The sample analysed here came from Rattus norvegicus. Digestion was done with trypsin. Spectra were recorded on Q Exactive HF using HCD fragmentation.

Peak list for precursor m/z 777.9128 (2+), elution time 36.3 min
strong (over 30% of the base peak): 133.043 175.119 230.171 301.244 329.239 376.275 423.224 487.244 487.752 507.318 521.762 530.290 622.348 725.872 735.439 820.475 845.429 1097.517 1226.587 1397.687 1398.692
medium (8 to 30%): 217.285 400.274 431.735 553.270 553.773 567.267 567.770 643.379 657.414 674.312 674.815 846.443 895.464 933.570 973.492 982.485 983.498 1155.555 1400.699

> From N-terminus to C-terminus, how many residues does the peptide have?
A total of 12 residues.

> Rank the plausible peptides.
1) (tmt)-VASGLYLGTC(cam)ER	0.99

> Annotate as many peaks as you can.
y1 = 175.119, y10 = 1155.555, y11 = 1226.587, b1 = 329.239, b2 = 400.274, b5 = 657.414, b6 = 820.475, b7 = 933.570, a1 = 301.244, C(cam) immonium = 133.043, intact tag = 230.171
Probable second peptide in the scan: (tmt)-YHLSDQC(cam)VDSC(cam)LDMK(tmt)/3 at m/z 777.04, with y1 = 376.275, y2 = 507.318, b2 = 530.290, y3 = 622.348, b3 = 643.379, y5 = 895.464, b6 = 973.492, y6 = 982.485, y7 = 1097.517